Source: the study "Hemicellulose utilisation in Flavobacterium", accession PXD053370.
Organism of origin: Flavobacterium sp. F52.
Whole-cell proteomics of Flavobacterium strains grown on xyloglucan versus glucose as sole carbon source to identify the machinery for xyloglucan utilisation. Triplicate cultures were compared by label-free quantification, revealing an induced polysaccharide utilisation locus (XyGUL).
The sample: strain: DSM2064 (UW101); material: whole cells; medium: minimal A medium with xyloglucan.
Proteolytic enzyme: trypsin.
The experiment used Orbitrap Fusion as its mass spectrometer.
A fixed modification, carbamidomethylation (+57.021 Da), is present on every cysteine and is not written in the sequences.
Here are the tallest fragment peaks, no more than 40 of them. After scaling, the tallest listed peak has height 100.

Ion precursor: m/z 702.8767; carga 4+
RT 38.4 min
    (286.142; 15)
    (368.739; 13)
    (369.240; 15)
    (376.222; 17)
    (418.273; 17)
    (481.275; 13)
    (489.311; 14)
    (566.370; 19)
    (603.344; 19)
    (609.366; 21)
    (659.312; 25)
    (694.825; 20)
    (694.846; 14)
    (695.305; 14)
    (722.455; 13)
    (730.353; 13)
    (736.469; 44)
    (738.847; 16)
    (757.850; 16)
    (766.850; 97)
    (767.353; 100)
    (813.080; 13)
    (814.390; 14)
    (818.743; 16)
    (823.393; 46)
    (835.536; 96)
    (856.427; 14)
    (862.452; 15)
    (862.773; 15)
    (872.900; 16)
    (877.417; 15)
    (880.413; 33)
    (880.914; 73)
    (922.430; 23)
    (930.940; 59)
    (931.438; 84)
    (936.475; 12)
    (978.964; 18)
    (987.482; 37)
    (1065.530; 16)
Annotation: 376.222 y3 | 489.311 y4 | 603.344 y5 | 936.475 y8 | 1065.530 y9 | 659.312 y11(2+) | 694.825 y12(2+) | 766.850 y14(2+) | 823.393 y15(2+) | 880.413 y16(2+) | 930.940 y17(2+) | 987.482 y18(2+) | 818.743 y23(3+) | 566.370 b5 | 736.469 b7 | 368.739 b7(2+) | 835.536 b8 | 418.273 b8(2+) | 757.850 y14-18(2+) | 814.390 y15-18(2+) | 922.430 y17-17(2+) | 978.964 y18-17(2+) | 481.275 PNIGV internal | 767.353 y14(2+) isotope | 931.438 y17(2+) isotope
Interpretation: IIKPNIGVLTNIGSAHDEGFENLTQK
Confidence in the match: secure
Modifications: none; Calculated mass: 2807.4818 Da; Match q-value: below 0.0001; Order taken from the database: I1-K3, P4-N5, I6-G7, G13-S14, H16-D17, G19-E21, T24-K26